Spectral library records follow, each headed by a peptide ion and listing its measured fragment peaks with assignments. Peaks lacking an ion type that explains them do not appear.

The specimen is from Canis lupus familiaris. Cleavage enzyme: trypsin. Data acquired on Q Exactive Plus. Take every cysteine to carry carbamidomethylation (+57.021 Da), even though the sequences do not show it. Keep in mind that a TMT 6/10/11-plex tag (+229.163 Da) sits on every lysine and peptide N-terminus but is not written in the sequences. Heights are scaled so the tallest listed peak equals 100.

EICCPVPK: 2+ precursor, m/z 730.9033
1102.600	5 (y7)
988.477	23 (b6)
960.485	13 (a6)
889.410	7 (b5)
829.484	5 (y5)
792.357	23 (b4)
764.362	15 (a4)
669.449	17 (y4)
632.327	15 (b3)
473.329	100 (y2)
472.293	16 (b2)
444.303	7 (a2)
376.275	25 (y1)
359.212	40 (b1)
357.158	4 (internal-CPV)
331.218	14 (a1)
230.170	97 (tag ion)
133.043	7 (immonium C(cam))
P(correct): 99%

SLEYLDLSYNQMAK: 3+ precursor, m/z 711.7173
1150.616	8 (b8)
1132.604	11 (b8-18)
1063.588	9 (b7)
983.521	3 (y6)
950.502	49 (b6)
835.479	13 (b5)
820.454	10 (y5)
803.428	3 (y5-17)
722.392	30 (b4)
706.410	8 (y4)
694.395	4 (a4)
689.385	6 (y4-17)
578.353	30 (y3)
559.329	30 (b3)
531.334	3 (a3)
447.312	54 (y2)
430.285	6 (b2)
402.219	3 (y5-17^2+)
392.184	4 (internal-YLD)
376.275	47 (y1)
317.202	6 (b1)
278.114	5 (internal-YN)
251.103	3 (internal-SY)
243.109	7 (internal-NQ)
230.170	47 (tag ion)
229.118	9 (internal-LD)
223.107	9 (internal-SY-28)
201.123	8 (internal-LS)
183.112	4 (internal-LS-18)
136.076	100 (immonium Y)
102.055	4 (immonium E)
101.071	6 (immonium Q)
P(correct): 99%

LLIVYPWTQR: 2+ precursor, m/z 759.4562
1175.657	27 (y9)
1062.573	20 (y8)
949.488	22 (y7)
850.418	17 (y6)
833.395	6 (y6-17)
831.554	29 (b5)
803.558	5 (a5)
687.356	20 (y5)
670.331	15 (y5-17)
668.491	39 (b4)
640.496	3 (a4)
569.422	41 (b3)
541.425	5 (a3)
456.338	51 (b2)
428.343	8 (a2)
404.226	5 (y3)
387.198	10 (y3-17)
385.187	6 (internal-PWT)
343.254	60 (b1)
315.259	35 (a1)
303.178	8 (y2)
286.150	9 (y2-17)
284.139	11 (internal-PW)
256.145	9 (internal-PW-28)
230.170	100 (tag ion)
230.114	9 (internal-TQ)
227.176	6 (internal-LI)
199.181	3 (internal-LI-28)
175.119	35 (y1)
159.091	6 (immonium W)
158.092	6 (y1-17)
136.076	38 (immonium Y)
112.087	5 (immonium R-17)
P(correct): 99%

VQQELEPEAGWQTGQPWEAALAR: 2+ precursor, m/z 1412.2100
1867.914	26 (y17)
1641.819	15 (y15)
1624.796	5 (b12)
1570.771	11 (y14)
1513.729	5 (y13)
1496.717	5 (y13-17)
1403.712	21 (p-17^2+)
1403.215	8 (p-18^2+)
1327.670	9 (y12)
1310.676	11 (b10)
1253.660	9 (b9)
1199.620	14 (y11)
1182.612	14 (b8)
1098.565	14 (y10)
1041.544	4 (y9)
956.527	100 (b6)
939.493	4 (b6-17)
928.530	17 (a6)
913.489	40 (y8)
827.483	42 (b5)
816.429	4 (y7)
799.492	8 (a5)
714.398	71 (b4)
686.403	19 (a4)
668.336	4 (internal-PWEAAL)
630.355	6 (y6)
585.355	28 (b3)
557.360	14 (a3)
555.260	7 (internal-PWEAA)
501.314	32 (y5)
484.219	10 (internal-PWEA)
457.297	50 (b2)
430.273	8 (y4)
429.302	8 (a2)
413.181	10 (internal-PWE)
359.240	6 (y3)
355.161	4 (internal-PEAG)
329.239	58 (b1)
301.244	40 (a1)
284.140	9 (internal-PW)
257.124	3 (internal-QQ)
256.144	7 (internal-PW-28)
246.156	10 (y2)
230.170	82 (tag ion)
227.102	5 (internal-EP)
175.119	34 (y1)
159.091	7 (immonium W)
158.093	6 (y1-17)
112.087	4 (immonium R-17)
P(correct): 90%

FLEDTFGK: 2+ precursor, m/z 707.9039
1038.567	7 (y7)
982.504	3 (b6)
925.476	6 (y6)
835.434	6 (b5)
796.445	6 (y5)
734.391	19 (b4)
698.901	3 (p-18^2+)
681.419	14 (y4)
619.367	6 (b3)
580.367	6 (y3)
490.320	8 (b2)
462.327	3 (a2)
433.298	16 (y2)
377.238	18 (b1)
376.276	21 (y1)
349.243	7 (a1)
230.170	100 (tag ion)
120.081	42 (immonium F)
102.055	5 (immonium E)
P(correct): 99%